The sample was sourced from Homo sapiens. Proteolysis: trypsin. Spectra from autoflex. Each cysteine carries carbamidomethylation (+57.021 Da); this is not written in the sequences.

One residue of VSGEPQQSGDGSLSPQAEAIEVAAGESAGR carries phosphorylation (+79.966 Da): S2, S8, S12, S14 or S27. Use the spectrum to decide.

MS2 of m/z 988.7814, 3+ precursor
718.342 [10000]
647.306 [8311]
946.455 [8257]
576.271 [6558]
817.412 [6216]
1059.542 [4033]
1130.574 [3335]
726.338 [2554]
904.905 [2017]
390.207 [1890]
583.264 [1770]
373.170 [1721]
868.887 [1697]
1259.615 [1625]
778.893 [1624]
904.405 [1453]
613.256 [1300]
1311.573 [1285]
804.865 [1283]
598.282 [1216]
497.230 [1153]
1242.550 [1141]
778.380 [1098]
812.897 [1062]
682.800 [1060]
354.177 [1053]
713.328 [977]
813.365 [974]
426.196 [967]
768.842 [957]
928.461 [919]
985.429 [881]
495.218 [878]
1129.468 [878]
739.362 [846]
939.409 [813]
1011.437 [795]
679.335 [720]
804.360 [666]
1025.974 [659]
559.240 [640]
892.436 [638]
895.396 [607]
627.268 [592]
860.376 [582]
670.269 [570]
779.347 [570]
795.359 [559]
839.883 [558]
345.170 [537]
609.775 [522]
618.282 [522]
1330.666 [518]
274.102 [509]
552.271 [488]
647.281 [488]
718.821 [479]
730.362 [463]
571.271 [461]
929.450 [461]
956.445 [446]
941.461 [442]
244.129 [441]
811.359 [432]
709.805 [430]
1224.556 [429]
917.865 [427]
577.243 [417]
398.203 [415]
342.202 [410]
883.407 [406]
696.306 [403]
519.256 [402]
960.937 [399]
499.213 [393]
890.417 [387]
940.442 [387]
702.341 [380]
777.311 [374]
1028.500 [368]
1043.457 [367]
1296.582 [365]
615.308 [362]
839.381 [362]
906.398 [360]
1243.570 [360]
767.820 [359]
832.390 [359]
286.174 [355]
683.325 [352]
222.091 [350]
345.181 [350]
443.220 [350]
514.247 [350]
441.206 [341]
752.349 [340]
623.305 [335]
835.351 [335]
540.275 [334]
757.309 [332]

The site is S14, that is, VSGEPQQSGDGSLS[Phospho]PQAEAIEVAAGESAGR. Looking at b12 at 1129.468 and b13 at 1242.550, the match is with S14, not with S12. It is S14, and not S8, that fits b8 at 813.365, b10 at 985.429 and b13 at 1242.550. b4 at 373.170, b6 at 598.282 and b7 at 726.338 will fit S14 but will not fit S2.

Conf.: 0.99
Peak labels:
mz,ion
244.129,b3
274.102,int. SGE
342.202,int. IEV
354.177,int. PQQ
373.170,b4
390.207,y4
426.196,int. PQAE
441.206,int. PQQS
497.230,int. PQAEA
519.256,y5
559.240,y6-NH3
576.271,y6
598.282,b6
613.256,int. PQQSGD
647.306,y7
718.342,y8
726.338,b7
778.380,y16 2+
795.359,b8-H2O
812.897,y17-H3PO4 2+
813.365,b8
817.412,y9
928.461,y10-H2O
941.461,y20-H3PO4 2+
946.455,y10
985.429,b10
1059.542,y11
1129.468,b12
1130.574,y12
1224.556,b13-H2O
1242.550,b13
1259.615,y13
1296.582,y26 2+
1311.573,b14-H3PO4
1330.666,y14